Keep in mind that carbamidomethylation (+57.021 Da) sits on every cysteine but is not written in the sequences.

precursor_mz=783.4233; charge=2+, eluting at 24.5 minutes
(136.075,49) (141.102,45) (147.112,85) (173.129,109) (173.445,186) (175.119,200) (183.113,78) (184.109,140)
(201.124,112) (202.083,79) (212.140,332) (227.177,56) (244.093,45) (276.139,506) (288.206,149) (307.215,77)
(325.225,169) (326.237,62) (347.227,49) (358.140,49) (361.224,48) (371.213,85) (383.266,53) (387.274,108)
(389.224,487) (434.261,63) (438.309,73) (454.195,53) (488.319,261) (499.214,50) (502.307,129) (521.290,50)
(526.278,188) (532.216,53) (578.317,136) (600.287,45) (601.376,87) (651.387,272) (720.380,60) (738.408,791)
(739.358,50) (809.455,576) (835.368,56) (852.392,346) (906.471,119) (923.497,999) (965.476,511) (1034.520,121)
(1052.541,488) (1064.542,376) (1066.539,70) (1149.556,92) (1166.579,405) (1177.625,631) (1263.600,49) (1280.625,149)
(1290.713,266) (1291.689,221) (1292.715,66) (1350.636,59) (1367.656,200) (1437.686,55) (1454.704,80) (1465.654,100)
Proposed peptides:
1) M[Oxidation]KILVINCGSSSLK - very strong
Mods: oxidation on M1
Formula: C66H120N18O21S2
Mass error: +0.2 ppm
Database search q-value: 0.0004
From protein: Acetate kinase (ackA, Q8RED7)
Position in protein: 1-14
Precursor neutral mass: 1564.832 Da
Explained peaks: 147.112 (y1), 347.227 (y3), 434.261 (y4), 521.290 (y5), 578.317 (y6), 852.392 (y8), 965.476 (y9), 1064.542 (y10), 1177.625 (y11), 1290.713 (y12), 276.139 (b2), 389.224 (b3), 502.307 (b4), 601.376 (b5), 835.368 (y8-NH3), 212.140 (b2-CH4SO), 325.225 (b3-CH4SO), 371.213 (b3-H2O), 438.309 (b4-CH4SO), 361.224 (a3)
Probable co-eluting peptide: LSSNNENASYTVLR, charge 2, m/z 784.39; its peaks: 175.119 (y1), 201.124 (b2), 288.206 (y2), 387.274 (y3), 488.319 (y4), 651.387 (y5), 809.455 (y7), 923.497 (y8), 1052.541 (y9), 1166.579 (y10), 1280.625 (y11), 1367.656 (y12)

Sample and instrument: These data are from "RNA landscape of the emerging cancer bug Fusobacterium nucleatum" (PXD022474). The sample originates from Fusobacterium nucleatum subsp. nucleatum ATCC 23726. The sample: strain: ATCC 23726. Proteolytic enzyme: trypsin. Spectra were recorded on Orbitrap Fusion using HCD fragmentation.